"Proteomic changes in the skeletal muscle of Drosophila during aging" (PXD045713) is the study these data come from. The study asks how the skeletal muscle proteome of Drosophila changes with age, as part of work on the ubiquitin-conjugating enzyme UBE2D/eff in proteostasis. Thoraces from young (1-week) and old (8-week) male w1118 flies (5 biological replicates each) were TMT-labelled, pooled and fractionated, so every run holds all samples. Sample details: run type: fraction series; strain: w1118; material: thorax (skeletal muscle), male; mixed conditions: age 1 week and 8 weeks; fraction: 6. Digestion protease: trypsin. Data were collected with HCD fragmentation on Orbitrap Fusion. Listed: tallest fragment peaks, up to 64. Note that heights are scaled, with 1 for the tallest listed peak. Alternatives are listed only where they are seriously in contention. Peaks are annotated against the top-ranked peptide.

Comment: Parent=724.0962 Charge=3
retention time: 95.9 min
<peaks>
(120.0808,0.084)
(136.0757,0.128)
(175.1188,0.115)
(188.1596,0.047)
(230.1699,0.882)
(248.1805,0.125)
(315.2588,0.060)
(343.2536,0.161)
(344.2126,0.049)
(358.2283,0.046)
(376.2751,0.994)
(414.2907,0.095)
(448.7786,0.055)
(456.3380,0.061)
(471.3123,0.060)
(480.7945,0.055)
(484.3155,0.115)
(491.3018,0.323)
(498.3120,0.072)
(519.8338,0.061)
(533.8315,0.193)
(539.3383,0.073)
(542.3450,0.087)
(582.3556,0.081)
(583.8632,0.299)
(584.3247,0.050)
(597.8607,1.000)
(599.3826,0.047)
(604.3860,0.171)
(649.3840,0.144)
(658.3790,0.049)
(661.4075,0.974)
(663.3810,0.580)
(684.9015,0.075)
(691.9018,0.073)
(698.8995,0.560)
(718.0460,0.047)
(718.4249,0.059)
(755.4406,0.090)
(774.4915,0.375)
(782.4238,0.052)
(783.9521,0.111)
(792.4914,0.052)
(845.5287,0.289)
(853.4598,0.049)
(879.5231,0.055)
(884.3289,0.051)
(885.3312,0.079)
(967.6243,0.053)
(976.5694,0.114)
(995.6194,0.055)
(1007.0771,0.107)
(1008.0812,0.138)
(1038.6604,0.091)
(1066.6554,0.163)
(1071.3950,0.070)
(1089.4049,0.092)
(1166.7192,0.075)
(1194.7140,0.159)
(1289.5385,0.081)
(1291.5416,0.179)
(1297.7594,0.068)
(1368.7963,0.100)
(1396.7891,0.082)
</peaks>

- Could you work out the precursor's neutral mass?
  The neutral mass is 2169.267 Da, from (m/z − 1.00728) × 3.

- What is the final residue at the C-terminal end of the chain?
  Lysine, K.

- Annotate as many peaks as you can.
  376.2751,y1 +K[+229.1629]
491.3018,y2 +D
604.3860,y3 +L
661.4075,y4 +G
774.4915,y5 +I
845.5287,y6 +A
976.5694,y7 +M
344.2126,b1 +[+229.1629]-N
599.3826,b3 +VR
448.7786,b6^2+ +PIS
995.6194,b7 +V
498.3120,b7^2+
1066.6554,b8 +A
533.8315,b8^2+
1194.7140,b9 +Q
597.8607,b9^2+
663.3810,b10^2+ +M
1396.7891,b11 +A
698.8995,b11^2+
755.4406,b12^2+ +I
783.9521,b13^2+ +G
582.3556,b3-17
792.4914,b5-17
879.5231,b6-17
967.6243,a7
1038.6604,a8
1166.7192,a9
1368.7963,a11
718.4249,parent-17^3+
230.1699,tag ion

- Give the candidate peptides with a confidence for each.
  [+229.1629]-NVRPISVAQMAIGLDK[+229.1629] (prob. 0.99)

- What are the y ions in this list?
  y1, y2, y3, y4, y5, y6 and y7.

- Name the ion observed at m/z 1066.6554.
  The peak at m/z 1066.6554 is the ion b8, which here means the first 8 residues (NVRPISVA), charge 1+.

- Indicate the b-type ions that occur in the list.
  b1, b3, b6, b7, b8, b9, b10, b11, b12 and b13.